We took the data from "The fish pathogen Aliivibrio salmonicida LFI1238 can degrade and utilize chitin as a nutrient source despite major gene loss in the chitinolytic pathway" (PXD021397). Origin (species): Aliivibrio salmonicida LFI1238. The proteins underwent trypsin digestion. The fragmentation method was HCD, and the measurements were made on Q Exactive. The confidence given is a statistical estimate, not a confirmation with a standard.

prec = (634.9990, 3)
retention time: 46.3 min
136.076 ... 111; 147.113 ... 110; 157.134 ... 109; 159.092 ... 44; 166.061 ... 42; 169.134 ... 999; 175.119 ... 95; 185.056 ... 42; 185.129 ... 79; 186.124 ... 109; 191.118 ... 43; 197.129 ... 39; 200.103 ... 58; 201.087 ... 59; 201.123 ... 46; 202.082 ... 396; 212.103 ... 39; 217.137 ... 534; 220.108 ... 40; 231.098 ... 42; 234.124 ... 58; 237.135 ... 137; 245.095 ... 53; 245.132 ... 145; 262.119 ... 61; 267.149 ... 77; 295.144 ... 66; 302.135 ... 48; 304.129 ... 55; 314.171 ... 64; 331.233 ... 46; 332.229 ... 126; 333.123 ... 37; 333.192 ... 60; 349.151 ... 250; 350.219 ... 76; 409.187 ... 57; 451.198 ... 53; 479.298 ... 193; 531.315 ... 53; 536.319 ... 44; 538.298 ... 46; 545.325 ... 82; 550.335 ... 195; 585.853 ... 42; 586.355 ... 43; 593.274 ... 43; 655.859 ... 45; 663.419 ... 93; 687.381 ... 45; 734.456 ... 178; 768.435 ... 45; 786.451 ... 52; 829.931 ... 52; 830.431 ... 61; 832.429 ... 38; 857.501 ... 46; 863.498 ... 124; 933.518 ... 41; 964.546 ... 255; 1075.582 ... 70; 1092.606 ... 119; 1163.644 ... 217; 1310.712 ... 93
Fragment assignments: {"147.113": "y1", "332.229": "y3", "479.298": "y4", "550.335": "y5", "663.419": "y6", "734.456": "y7", "863.498": "y8", "964.546": "y9", "1092.606": "y10", "1163.644": "y11", "1310.712": "y12", "655.859": "y12^2", "829.931": "y15^2", "245.132": "b2", "593.274": "b5", "1075.582": "y10-17", "538.298": "y10-17^2", "217.137": "a2", "302.135": "internal TEA", "314.171": "internal EAL", "333.123": "internal MSN", "333.192": "internal FGK", "349.151": "internal SNF", "409.187": "internal NFF", "830.431": "y15^2 M+1"}
Assignment: LMSNFFAQTEALAFGKK (0.99)
Modifications: none
Monoisotopic mass: 1901.9710 Da
Mass error: +2.2 ppm
Intensity explained: 47%
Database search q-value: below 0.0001
Protein: Glucose-6-phosphate isomerase (pgi, B6ELK8)
Residues whose order the peaks leave open: L1-M2, S3-F5, G15-K16